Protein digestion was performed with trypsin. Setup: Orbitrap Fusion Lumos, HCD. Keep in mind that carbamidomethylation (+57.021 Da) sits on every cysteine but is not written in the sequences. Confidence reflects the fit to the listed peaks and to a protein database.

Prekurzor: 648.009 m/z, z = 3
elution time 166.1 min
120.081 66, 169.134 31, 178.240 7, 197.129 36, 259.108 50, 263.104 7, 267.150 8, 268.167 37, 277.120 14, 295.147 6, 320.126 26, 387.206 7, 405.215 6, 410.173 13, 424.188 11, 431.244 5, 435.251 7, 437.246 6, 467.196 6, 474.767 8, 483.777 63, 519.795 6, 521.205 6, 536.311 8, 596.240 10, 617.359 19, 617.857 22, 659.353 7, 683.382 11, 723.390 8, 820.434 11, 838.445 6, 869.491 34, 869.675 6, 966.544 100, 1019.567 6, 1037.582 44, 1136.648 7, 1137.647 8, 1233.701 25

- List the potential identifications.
  (ac)-SFFDGIPVAPPIEVFHK, high

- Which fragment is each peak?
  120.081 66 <immonium F>, 169.134 31 <int(PV-CO)>, 178.240 7 <?>, 197.129 36 <int(PV)>, 259.108 50 <b2-H2O>, 263.104 7 <int(FD)>, 267.150 8 <y2-NH3>, 268.167 37 <int(GIP)>, 277.120 14 <b2>, 295.147 6 <int(FF)>, 320.126 26 <int(FDG)>, 387.206 7 <?>, 405.215 6 <?>, 410.173 13 <int(FFD)>, 424.188 11 <b3>, 431.244 5 <y3>, 435.251 7 <y7^2+>, 437.246 6 <?>, 467.196 6 <int(FFDG)>, 474.767 8 <y8-H2O^2+>, 483.777 63 <y8^2+>, 519.795 6 <?>, 521.205 6 <b4-H2O>, 536.311 8 <int(PPIEV)>, 596.240 10 <b5>, 617.359 19 <y11^2+>, 617.857 22 <y11^2+ isotope>, 659.353 7 <y5>, 683.382 11 <int(PPIEVF)>, 723.390 8 <int(PIEVFH)>, 820.434 11 <?>, 838.445 6 <?>, 869.491 34 <y7>, 869.675 6 <?>, 966.544 100 <y8>, 1019.567 6 <y9-H2O>, 1037.582 44 <y9>, 1136.648 7 <y10>, 1137.647 8 <y10 isotope>, 1233.701 25 <y11>

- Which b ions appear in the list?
  b2, b3 and b5.

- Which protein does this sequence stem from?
  Aspartate aminotransferase, cytoplasmic (got-1.2, Q22067), residues 2 to 18.

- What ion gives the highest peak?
  The peak at m/z 966.544 is assigned to y8, which represents the last 8 residues (PPIEVFHK), charge 1+.

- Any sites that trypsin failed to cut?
  Missed cleavages: none.